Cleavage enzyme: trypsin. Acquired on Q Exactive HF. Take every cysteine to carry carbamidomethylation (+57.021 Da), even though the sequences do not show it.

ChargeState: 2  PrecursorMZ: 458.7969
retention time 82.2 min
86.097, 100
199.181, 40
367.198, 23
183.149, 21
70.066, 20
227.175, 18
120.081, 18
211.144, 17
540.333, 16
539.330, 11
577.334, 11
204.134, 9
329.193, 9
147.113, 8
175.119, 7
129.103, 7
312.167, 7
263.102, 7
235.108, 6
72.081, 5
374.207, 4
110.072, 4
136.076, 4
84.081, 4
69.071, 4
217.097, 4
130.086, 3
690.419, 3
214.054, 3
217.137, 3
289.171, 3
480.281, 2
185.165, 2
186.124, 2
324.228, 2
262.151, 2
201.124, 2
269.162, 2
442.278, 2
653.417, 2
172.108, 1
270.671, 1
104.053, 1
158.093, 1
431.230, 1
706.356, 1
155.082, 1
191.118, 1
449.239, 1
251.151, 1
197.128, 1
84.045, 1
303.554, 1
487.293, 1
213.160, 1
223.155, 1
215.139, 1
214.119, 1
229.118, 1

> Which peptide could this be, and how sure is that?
{"LIIPIYGK": "99%"}

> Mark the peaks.
147.113 y1, 204.134 y2, 367.198 y3, 480.281 y4, 577.334 y5, 289.171 y5++, 690.419 y6, 227.175 b2, 129.103 y1-H2O, 130.086 y1-NH3, 186.124 y2-H2O, 199.181 a2, 183.149 int IP-CO, 211.144 int IP, 324.228 int IIP, 374.207 int PIY, 431.230 int PIYG, 487.293 int IPIY, 70.066 Imm-P, 84.081 Imm-K-NH3, 86.097 Imm-L/I, 136.076 Imm-Y

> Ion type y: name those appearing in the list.
y1, y2, y3, y4, y5 and y6.

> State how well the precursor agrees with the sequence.
The error is -0.1 ppm relative to the theoretical m/z of 458.7969.

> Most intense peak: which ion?
m/z 86.097 represents Imm-L/I, namely the immonium ion of leucine or isoleucine.